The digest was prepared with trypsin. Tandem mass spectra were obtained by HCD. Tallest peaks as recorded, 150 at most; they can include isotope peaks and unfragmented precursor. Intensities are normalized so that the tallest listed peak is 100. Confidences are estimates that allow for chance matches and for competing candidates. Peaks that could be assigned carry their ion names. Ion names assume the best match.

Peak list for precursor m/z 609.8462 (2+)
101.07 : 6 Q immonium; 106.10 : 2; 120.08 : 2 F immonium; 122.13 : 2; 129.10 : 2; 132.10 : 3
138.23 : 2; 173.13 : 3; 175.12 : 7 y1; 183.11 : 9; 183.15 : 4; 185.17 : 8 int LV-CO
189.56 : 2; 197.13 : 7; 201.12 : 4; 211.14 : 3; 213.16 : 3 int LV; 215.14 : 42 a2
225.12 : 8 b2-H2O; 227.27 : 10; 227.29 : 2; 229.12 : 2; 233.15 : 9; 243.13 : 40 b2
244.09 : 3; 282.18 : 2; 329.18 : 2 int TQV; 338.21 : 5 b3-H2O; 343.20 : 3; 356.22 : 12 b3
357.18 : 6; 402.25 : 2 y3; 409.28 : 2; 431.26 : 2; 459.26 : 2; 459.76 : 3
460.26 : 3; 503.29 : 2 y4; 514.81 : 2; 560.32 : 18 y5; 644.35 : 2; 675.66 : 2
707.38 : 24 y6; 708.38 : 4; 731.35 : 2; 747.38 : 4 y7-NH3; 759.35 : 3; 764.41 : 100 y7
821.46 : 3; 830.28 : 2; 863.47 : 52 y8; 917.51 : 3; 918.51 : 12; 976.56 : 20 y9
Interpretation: ELLVGFGTQVR
Posterior probability: 0.99
Other contenders: none close
Share of listed intensity explained: 75%